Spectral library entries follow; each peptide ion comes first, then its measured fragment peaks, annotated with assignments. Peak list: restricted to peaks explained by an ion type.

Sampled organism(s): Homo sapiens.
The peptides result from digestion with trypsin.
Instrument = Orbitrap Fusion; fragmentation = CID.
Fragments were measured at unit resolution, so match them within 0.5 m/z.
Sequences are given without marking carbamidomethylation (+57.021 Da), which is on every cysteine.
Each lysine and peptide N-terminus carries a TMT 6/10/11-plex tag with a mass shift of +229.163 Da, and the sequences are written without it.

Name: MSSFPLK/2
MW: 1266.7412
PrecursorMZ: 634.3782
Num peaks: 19
333.29 15 a(1)
361.23 30 b(1)
376.32 44 y(1)
448.31 16 b(2)
535.30 33 b(3)
586.45 100 y(3)
587.48 33 y(3) isotope
625.55 53 prec-H2O^2+
654.38 20 a(4)
664.36 13 b(4)-H2O
682.36 48 b(4)
683.37 13 b(4) isotope
733.49 26 y(4)
734.57 12 y(4) isotope
820.53 22 y(5)
864.47 9 a(6)
892.50 17 b(6)
907.57 47 y(6)
908.54 24 y(6) isotope
Assignment confidence: very high

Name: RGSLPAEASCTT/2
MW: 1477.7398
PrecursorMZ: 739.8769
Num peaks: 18
470.86 93 b(7)^2+
506.47 30 b(8)^2+
521.14 16 y(5)-H2O
530.35 21 b(3)
549.83 30 b(9)^2+
626.34 36 b(4)-NH3
630.00 85 b(10)^2+
643.44 85 b(4)
644.33 16 b(4) isotope
680.41 100 b(11)^2+
722.33 16 b(5)-H2O
730.65 52 prec-H2O^2+
811.47 25 b(6)
836.44 64 y(8)
940.55 52 b(7)
1011.55 36 b(8)
1081.63 16 b(9)-NH3
1098.71 30 b(9)
Assignment confidence: very high

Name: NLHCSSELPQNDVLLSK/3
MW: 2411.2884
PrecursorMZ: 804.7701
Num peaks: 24
376.27 28 y(1)
463.32 82 y(2)
464.43 15 y(2) isotope
529.32 64 b(7)^2+
576.41 64 y(3)
585.91 64 b(8)^2+
622.01 77 y(9)^2+
678.53 18 y(10)^2+
689.52 70 y(4)
690.43 26 y(4) isotope
698.45 14 b(10)^2+
755.50 25 b(11)^2+
788.53 22 y(5)
789.41 14 y(5) isotope
862.65 84 b(13)^2+
919.19 93 b(14)^2+
975.76 100 b(15)^2+
1010.18 32 b(16)-H2O^2+
1019.00 16 b(16)^2+
1057.54 13 b(7)
1170.61 81 b(8)
1171.64 39 b(8) isotope
1242.71 38 y(9)
1243.72 27 y(9) isotope
Assignment confidence: very high